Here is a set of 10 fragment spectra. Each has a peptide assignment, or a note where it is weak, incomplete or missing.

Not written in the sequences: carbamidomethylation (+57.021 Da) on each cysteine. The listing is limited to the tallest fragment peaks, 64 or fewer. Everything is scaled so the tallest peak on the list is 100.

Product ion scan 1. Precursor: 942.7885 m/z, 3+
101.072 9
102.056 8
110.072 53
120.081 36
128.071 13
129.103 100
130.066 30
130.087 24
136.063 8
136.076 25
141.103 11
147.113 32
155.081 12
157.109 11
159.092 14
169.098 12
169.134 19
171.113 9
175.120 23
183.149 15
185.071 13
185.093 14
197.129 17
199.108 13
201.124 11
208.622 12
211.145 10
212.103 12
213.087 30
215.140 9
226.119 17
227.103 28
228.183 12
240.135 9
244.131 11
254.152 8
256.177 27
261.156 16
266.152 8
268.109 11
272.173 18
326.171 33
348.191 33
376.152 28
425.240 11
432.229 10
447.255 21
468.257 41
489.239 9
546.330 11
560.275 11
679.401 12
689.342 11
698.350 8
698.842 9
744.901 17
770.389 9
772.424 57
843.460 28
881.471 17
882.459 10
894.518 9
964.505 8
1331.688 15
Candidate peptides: unidentified

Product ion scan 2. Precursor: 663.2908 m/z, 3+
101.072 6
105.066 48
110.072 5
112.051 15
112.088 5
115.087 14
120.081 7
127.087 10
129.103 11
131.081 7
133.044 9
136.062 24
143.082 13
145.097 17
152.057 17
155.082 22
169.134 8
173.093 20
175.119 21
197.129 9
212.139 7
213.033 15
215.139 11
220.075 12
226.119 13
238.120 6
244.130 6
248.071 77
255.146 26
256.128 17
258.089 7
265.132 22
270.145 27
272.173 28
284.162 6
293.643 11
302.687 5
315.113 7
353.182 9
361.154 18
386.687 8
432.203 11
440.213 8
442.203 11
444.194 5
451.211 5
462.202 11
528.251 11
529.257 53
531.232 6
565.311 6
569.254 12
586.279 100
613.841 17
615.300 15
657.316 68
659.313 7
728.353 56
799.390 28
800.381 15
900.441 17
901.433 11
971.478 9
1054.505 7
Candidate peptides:
  SCLTSSSIT[+79.9663]ATAAAGPCPR (very low, 35%)
  SCLTSSS[+79.9663]ITATAAAGPCPR (very low, 25%)
  SCLTSS[+79.9663]SITATAAAGPCPR (very low, 15%)
  SCLTS[+79.9663]SSITATAAAGPCPR (very low, 15%)
Too few site-determining ions to place the modification firmly.
Interpreted peaks, taking the likeliest candidate: 112.088 = immonium R-NH3, 115.087 = int. AA-CO, 127.087 = int. GP-CO, 133.044 = immonium C(cam), 143.082 = int. AA, 145.097 = int. AT-CO, 155.082 = int. GP, 173.093 = int. AT, 175.119 = y1, 197.129 = int. LT-H2O, 215.139 = int. LT, 220.075 = a2, 226.119 = int. AGP, 244.130 = int. ATA, 248.071 = b2, 255.146 = y2-NH3, 258.089 = int. PC, 265.132 = y4++, 272.173 = y2, 293.643 = y5++, 315.113 = int. GPC, 361.154 = b3, 432.203 = y3, 444.194 = b4-H2O, 462.202 = b4, 529.257 = y4, 569.254 = y5-NH3, 586.279 = y5, 657.316 = y6, 728.353 = y7, 799.390 = y8, 800.381 = y8 isotope, 900.441 = y9, 901.433 = y9 isotope, 971.478 = y10, 1054.505 = y11-H3PO4

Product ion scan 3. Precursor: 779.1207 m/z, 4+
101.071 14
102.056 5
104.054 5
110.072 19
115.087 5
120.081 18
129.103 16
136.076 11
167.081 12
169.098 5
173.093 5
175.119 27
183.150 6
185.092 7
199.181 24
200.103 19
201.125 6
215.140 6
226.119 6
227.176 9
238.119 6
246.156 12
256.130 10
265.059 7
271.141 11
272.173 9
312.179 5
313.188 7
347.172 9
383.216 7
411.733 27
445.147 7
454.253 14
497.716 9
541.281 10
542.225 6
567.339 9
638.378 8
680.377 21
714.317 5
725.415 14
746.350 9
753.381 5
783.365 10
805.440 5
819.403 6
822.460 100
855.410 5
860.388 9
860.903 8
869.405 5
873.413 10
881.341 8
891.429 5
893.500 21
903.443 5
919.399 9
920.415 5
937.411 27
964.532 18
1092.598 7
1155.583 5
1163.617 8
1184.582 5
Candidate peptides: unknown

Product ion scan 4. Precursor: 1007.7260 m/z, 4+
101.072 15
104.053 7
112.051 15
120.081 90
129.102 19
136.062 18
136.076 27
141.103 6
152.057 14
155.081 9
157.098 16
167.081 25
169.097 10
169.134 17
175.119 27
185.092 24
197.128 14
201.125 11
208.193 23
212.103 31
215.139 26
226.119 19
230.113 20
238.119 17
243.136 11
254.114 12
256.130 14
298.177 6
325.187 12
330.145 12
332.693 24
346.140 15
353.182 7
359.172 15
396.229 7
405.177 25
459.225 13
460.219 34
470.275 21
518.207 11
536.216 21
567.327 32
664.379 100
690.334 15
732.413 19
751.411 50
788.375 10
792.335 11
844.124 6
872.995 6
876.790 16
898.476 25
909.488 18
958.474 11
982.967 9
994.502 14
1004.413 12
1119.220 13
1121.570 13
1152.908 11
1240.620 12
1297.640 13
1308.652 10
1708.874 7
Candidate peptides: unassigned

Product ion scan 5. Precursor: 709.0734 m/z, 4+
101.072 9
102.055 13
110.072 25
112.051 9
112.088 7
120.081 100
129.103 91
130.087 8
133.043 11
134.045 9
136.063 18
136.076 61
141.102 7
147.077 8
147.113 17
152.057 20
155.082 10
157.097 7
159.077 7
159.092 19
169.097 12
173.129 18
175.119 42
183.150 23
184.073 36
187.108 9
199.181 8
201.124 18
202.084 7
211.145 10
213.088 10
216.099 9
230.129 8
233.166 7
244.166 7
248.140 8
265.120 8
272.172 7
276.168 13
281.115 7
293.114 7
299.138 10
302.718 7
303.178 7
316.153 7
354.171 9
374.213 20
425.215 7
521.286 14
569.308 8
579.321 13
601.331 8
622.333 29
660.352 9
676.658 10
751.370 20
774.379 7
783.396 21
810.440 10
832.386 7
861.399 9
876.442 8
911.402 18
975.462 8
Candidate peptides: no confident match

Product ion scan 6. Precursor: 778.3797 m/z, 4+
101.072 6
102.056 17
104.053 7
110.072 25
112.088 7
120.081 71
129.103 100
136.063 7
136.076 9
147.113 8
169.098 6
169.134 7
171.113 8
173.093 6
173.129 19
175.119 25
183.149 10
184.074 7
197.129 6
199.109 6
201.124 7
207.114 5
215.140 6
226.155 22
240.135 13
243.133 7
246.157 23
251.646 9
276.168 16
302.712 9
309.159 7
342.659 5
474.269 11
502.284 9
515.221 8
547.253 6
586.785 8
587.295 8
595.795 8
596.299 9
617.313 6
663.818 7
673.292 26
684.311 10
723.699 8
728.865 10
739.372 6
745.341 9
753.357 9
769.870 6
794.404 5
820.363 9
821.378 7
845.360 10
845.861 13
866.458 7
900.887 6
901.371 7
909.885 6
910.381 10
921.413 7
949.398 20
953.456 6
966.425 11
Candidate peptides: unidentified

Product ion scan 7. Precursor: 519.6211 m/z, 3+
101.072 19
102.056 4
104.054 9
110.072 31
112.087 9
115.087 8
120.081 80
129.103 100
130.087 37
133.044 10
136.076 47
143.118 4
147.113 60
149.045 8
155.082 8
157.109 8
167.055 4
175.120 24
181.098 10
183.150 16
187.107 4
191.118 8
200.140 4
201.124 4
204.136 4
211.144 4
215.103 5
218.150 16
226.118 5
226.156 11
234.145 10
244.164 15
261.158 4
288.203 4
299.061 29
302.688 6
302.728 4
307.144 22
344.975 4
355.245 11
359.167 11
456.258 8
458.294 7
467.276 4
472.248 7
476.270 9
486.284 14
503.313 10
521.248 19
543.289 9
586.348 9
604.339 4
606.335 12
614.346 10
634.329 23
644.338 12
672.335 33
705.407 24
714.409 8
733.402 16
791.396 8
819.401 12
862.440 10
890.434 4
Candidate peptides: unidentified

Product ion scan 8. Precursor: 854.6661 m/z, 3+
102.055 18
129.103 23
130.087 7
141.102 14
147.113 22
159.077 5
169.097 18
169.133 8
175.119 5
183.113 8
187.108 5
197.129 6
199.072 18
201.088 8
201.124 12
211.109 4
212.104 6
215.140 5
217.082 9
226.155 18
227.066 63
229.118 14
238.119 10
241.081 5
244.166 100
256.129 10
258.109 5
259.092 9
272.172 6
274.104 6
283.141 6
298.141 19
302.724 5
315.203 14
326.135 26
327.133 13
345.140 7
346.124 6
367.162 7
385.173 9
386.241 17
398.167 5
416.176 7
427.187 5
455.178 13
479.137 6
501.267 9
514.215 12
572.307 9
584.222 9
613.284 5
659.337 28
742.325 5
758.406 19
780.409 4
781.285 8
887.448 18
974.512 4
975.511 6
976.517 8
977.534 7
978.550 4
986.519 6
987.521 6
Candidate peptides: none found

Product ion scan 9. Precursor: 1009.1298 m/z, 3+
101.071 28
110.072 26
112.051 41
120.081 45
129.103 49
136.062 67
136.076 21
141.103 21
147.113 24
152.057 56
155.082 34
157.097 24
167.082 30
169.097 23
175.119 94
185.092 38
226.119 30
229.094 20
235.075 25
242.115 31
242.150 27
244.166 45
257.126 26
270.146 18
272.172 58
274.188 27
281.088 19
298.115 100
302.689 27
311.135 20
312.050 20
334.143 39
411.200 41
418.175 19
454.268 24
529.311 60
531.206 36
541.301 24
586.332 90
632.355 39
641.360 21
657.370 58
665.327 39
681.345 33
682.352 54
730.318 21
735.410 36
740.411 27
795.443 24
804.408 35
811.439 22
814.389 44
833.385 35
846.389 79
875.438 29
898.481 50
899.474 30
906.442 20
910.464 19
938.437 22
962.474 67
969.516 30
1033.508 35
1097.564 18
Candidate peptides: no reliable match

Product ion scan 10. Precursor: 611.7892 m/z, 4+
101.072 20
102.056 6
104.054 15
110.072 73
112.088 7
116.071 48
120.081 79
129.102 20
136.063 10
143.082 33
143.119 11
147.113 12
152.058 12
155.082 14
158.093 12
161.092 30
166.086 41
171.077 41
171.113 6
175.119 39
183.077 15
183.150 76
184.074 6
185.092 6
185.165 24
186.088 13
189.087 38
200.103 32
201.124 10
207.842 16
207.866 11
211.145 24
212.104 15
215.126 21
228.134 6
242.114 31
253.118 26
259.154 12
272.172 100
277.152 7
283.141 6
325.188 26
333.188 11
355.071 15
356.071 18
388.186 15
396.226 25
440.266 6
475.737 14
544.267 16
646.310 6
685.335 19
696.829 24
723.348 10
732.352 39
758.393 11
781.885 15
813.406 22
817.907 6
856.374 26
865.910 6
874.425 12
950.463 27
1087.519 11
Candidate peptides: none found

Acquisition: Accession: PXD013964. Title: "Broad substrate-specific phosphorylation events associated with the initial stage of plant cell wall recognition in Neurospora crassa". Source organism: Neurospora crassa. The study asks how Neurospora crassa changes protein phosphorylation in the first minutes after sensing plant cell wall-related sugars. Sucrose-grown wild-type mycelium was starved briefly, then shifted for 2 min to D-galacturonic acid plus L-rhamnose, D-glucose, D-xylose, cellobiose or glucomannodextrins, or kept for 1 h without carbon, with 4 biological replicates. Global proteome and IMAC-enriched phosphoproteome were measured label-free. The peptides were measured on Q Exactive.